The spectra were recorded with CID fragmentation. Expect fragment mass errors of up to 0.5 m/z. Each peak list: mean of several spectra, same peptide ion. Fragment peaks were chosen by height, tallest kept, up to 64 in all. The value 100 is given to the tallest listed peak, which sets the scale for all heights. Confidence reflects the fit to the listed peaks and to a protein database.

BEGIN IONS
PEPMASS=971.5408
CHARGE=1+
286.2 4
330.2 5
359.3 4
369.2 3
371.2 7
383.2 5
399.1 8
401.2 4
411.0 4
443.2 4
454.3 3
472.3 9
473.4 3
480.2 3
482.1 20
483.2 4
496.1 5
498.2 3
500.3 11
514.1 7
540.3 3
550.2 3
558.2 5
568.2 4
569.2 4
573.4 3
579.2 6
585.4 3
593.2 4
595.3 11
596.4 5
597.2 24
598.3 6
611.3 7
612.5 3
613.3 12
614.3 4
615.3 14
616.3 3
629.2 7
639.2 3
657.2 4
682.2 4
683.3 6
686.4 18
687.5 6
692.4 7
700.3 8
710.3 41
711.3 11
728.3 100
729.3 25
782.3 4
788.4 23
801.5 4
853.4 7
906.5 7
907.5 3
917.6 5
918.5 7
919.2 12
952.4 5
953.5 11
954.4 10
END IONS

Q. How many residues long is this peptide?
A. Peptide length = 9 residues.

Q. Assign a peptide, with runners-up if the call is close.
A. VADITLDPK
Confidence: 0.99

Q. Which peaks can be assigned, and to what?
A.
| m/z | ion |
|---|---|
| 399.1 | b4 |
| 472.3 | y4 or a5 |
| 482.1 | b5-H2O |
| 483.2 | b5-H2O M+1 |
| 500.3 | b5 |
| 595.3 | b6-H2O |
| 596.4 | b6-H2O M+1 |
| 613.3 | b6 |
| 614.3 | b6 M+1 |
| 686.4 | y6 |
| 687.5 | y6 M+1 |
| 700.3 | a7 |
| 710.3 | b7-H2O |
| 711.3 | b7-H2O M+1 |
| 728.3 | b7 |
| 729.3 | b7 M+1 |
| 953.5 | prec-H2O |

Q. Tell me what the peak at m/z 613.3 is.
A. The peak at m/z 613.3 is assigned to b6, which represents the first 6 residues (VADITL), charge 1+.

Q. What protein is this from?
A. Intermembrane phospholipid transport system binding protein MlaD (mlaD, P64604), residues 68 to 76.

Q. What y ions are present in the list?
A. y6.